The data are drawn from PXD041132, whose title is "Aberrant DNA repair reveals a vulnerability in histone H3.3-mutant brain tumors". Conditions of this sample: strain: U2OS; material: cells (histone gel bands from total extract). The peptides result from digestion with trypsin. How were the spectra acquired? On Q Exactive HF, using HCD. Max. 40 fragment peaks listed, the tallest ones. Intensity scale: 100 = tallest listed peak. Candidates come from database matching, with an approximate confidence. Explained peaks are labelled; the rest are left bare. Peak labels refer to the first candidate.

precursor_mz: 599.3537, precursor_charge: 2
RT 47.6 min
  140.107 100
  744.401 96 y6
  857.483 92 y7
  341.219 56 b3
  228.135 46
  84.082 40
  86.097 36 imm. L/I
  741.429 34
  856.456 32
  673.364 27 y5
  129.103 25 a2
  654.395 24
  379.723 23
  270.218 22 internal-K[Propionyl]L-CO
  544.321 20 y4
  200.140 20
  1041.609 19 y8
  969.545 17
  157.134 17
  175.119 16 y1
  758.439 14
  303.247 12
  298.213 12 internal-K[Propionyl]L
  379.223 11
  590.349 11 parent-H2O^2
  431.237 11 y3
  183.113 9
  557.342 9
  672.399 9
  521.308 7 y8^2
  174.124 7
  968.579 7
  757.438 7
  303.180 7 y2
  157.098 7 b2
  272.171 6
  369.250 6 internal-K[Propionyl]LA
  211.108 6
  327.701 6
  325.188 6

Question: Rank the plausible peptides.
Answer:
* GVK[Propionyl]LAELQQR (90%)

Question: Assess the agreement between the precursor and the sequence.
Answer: Theory gives m/z 599.3511; the error is then +4.3 ppm.

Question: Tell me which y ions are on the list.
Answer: y1, y2, y3, y4, y5, y6, y7 and y8.

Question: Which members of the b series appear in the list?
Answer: b2 and b3.